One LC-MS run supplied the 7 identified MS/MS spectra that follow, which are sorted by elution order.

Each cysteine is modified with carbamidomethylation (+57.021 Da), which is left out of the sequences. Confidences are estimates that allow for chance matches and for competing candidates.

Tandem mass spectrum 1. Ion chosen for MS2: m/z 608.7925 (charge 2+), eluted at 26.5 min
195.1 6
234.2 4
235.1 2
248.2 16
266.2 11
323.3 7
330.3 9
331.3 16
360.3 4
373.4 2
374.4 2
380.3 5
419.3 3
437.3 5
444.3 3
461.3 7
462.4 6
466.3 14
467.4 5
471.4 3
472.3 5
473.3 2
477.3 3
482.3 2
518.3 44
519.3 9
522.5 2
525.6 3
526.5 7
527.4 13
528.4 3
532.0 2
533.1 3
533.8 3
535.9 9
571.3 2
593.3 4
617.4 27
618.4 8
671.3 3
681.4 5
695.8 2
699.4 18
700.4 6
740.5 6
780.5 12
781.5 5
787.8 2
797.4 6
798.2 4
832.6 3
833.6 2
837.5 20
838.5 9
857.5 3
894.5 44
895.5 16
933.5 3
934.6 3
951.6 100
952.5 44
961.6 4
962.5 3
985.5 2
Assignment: AGHGGGYVGTQGR, high
Precursor mass error: -3.3 ppm | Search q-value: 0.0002 | Measured neutral mass: 1215.570 Da
Marked peaks: 248.2: b3-H2O; 266.2: b3; 323.3: b4; 360.3: y3; 380.3: b5; 437.3: b6; 444.3: y4-NH3; 461.3: y4; 518.3: y5; 519.3: y5 M+1; 535.9: y11-H2O^2; 617.4: y6; 618.4: y6 M+1; 681.4: b8-H2O; 699.4: b8; 700.4: b8 M+1; 780.5: y7; 781.5: y7 M+1; 837.5: y8; 838.5: y8 M+1; 857.5: b10; 894.5: y9; 895.5: y9 M+1; 933.5: y10-H2O; 934.6: y10-NH3; 951.6: y10; 952.5: y10 M+1; 985.5: b11

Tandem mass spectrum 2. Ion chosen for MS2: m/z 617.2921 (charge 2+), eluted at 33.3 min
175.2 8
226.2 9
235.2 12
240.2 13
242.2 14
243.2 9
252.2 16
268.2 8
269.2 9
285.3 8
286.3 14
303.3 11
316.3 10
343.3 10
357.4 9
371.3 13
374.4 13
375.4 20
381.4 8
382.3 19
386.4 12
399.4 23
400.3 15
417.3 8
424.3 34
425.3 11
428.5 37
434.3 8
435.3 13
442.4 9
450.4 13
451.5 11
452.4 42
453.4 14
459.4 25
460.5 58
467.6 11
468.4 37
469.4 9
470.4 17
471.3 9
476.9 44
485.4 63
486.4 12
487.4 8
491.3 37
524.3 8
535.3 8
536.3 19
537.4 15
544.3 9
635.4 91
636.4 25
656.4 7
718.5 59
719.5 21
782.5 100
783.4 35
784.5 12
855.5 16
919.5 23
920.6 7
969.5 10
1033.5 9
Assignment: SLNHFGQM(+15.99)QR, high
Precursor mass error: -1.9 ppm | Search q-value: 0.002 | Measured neutral mass: 1232.570 Da
Marked peaks: 175.2: y1; 285.3: y2-H2O; 286.3: y2-NH3; 303.3: y2; 424.3: a4; 434.3: b4-H2O; 435.3: b4-NH3; 450.4: y3; 452.4: b4; 453.4: b4 M+1; 460.5: y7^2; 635.4: y5; 636.4: y5 M+1; 656.4: b6; 782.5: y6; 783.4: y6 M+1; 919.5: y7; 920.6: y7 M+1; 1033.5: y8

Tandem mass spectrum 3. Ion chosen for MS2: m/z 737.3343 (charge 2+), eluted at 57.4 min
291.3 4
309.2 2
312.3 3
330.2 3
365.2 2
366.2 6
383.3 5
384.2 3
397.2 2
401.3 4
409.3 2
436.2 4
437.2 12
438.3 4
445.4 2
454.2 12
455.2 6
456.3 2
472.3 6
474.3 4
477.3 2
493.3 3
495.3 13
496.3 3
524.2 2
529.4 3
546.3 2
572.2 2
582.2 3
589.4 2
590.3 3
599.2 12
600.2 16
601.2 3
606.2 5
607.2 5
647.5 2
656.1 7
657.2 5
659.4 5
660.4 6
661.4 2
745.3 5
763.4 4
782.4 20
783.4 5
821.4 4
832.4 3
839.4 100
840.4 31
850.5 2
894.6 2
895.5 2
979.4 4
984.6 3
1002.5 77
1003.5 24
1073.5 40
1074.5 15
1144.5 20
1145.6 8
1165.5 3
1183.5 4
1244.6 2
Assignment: GSGQAAYGASEGFGSK, high
Precursor mass error: +0.6 ppm | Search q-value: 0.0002 | Measured neutral mass: 1472.654 Da
Marked peaks: 291.3: y3; 312.3: b4-H2O; 330.2: b4; 383.3: b5-H2O; 401.3: b5; 438.3: y4; 454.2: b6-H2O; 472.3: b6; 477.3: y5-H2O; 495.3: y5; 496.3: y5 M+1; 745.3: b9-H2O; 763.4: b9; 782.4: y8; 783.4: y8 M+1; 821.4: y9-H2O; 832.4: b10-H2O; 839.4: y9; 840.4: y9 M+1; 850.5: b10; 979.4: b11; 1002.5: y10; 1003.5: y10 M+1; 1073.5: y11; 1074.5: y11 M+1; 1144.5: y12; 1145.6: y12 M+1; 1165.5: b13-H2O; 1183.5: b13

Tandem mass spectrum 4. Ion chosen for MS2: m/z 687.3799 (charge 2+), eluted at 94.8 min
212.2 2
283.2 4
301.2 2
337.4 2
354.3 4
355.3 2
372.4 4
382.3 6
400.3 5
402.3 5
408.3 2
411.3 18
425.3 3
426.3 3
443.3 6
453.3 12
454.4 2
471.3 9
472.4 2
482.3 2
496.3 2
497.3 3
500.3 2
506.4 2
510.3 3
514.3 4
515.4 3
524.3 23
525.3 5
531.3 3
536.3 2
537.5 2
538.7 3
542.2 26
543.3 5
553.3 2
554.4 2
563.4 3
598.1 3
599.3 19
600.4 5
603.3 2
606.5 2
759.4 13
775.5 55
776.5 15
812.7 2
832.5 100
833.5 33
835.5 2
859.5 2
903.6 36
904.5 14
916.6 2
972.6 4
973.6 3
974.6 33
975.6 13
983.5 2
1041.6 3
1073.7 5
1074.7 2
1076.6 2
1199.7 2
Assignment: GATAVAAGPYINIR, high
Precursor mass error: -0.8 ppm | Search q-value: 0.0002 | Measured neutral mass: 1372.745 Da
Marked peaks: 212.2: b3-H2O; 283.2: b4-H2O; 301.2: b4; 372.4: a5; 382.3: b5-H2O; 400.3: b5; 402.3: y3; 443.3: a6; 453.3: b6-H2O; 454.4: b6-H2O M+1; 471.3: b6; 472.4: b6 M+1; 497.3: y4-H2O; 514.3: a7; 515.4: y4; 524.3: b7-H2O; 525.3: b7-H2O M+1; 542.2: b7; 543.3: b7 M+1; 599.3: b8; 600.4: b8 M+1; 775.5: y6; 776.5: y6 M+1; 832.5: y7; 833.5: y7 M+1; 859.5: b10; 903.6: y8; 904.5: y8 M+1; 972.6: b11; 973.6: b11 M+1; 974.6: y9; 975.6: y9 M+1; 1073.7: y10; 1074.7: y10 M+1; 1199.7: b13

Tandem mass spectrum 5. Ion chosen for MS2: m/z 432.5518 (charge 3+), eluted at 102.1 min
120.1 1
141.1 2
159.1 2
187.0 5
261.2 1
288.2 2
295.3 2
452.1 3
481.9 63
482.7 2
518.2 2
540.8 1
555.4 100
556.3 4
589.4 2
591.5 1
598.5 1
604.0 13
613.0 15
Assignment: ADFPYLHGFTK, high
Precursor mass error: -0.8 ppm | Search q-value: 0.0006 | Measured neutral mass: 1294.634 Da
Marked peaks: 187.0: b2; 452.1: y4; 481.9: y8^2; 555.4: y9^2; 589.4: y5; 604.0: y10-H2O^2; 613.0: y10^2

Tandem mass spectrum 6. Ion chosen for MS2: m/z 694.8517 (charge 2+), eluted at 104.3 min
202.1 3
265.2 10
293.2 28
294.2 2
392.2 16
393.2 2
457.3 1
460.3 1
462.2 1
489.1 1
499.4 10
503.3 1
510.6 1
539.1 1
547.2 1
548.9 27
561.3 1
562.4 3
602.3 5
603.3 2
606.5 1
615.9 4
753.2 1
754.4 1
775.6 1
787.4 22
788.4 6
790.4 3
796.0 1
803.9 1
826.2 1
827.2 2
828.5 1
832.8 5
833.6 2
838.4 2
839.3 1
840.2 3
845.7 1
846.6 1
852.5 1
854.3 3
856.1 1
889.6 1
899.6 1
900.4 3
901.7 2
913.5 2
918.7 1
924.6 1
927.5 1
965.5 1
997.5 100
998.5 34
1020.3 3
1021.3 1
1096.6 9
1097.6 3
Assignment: YEVPLPEVGEEK, high
Precursor mass error: +1.2 ppm | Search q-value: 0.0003 | Measured neutral mass: 1387.689 Da
Marked peaks: 265.2: a2; 293.2: b2; 392.2: b3; 393.2: b3 M+1; 499.4: y9^2; 548.9: y10^2; 602.3: b5; 603.3: b5 M+1; 787.4: y7; 788.4: y7 M+1; 900.4: y8; 997.5: y9; 998.5: y9 M+1; 1096.6: y10; 1097.6: y10 M+1

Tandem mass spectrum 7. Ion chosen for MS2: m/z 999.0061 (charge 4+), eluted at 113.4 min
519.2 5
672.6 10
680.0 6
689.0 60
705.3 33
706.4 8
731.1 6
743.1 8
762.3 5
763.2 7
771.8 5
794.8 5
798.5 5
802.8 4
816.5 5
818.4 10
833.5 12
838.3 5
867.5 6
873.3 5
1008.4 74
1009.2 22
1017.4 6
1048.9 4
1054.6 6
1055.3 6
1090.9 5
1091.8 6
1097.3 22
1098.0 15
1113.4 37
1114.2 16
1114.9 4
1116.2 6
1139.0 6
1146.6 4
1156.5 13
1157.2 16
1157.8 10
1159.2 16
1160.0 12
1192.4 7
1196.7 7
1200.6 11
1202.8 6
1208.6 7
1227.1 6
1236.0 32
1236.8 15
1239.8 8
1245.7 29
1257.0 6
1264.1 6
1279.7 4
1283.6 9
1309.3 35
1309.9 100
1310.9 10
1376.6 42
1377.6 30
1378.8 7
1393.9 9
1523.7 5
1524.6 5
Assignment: NLLAKPELGPIRPGSETLGAPISSAM(+15.99)PADM(+15.99)LQGEEEGGK, fairly high
Precursor mass error: +2.1 ppm | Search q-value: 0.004 | Measured neutral mass: 3991.995 Da
Marked peaks: 519.2: y5; 672.6: b20^3; 689.0: y13^2; 705.3: y7; 706.4: y7 M+1; 762.3: y14^2; 833.5: y8; 1008.4: b20^2; 1097.3: b32^3; 1113.4: b22^2; 1146.6: b11; 1156.5: b23^2; 1159.2: b34^3; 1200.6: b24^2; 1208.6: y11; 1236.0: b25^2; 1279.7: y12; 1309.3: b26^2; 1376.6: y13; 1377.6: y13 M+1; 1523.7: y14; 1524.6: y14 M+1

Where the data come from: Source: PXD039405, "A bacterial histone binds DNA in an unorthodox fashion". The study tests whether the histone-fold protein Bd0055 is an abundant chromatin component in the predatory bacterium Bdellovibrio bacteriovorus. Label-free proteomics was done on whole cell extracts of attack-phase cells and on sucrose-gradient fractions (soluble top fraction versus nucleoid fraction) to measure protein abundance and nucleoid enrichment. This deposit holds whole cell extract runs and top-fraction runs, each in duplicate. The sample: organism: Bdellovibrio bacteriovorus; material: cells; extract: sucrose gradient top fraction (soluble cytosolic proteins); method: LTQ Orbitrap Velos, CID, 120 min stepped gradient. The protease used was trypsin. MS/MS fragmentation: CID. Fragments were measured at unit resolution, so match them within 0.5 m/z.